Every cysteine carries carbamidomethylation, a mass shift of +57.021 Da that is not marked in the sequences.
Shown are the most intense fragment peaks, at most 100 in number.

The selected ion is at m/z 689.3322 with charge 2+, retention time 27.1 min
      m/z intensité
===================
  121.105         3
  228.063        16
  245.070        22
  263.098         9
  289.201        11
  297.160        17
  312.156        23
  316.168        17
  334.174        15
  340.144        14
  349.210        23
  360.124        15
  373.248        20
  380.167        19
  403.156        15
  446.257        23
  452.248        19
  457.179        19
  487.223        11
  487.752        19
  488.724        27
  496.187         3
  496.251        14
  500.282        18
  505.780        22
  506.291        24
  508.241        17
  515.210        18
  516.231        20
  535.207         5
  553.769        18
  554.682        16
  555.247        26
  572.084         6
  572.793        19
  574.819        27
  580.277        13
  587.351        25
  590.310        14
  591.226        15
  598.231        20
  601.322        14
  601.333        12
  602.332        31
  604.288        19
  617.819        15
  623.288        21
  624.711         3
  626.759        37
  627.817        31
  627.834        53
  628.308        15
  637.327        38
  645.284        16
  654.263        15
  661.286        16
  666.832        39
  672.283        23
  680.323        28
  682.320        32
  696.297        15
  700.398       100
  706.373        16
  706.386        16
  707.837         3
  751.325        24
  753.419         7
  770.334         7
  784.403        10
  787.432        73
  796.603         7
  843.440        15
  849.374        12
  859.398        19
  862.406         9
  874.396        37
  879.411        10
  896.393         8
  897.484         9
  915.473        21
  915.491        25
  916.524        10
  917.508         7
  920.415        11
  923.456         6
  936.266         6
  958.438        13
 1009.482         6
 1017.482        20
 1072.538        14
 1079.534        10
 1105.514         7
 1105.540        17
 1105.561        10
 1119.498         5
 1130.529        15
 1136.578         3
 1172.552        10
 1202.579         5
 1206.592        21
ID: none found
Observed mass: 1376.650 Da

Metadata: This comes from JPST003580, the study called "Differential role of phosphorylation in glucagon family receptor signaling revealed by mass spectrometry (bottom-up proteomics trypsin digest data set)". Sample origin: Homo sapiens. Conditions of this sample: strain: FreeStyle 293-F; material: cells; treatment: biotinylated GCGR agonist; dose: 1 µM; time: 10 min. Proteins were cut into peptides with trypsin.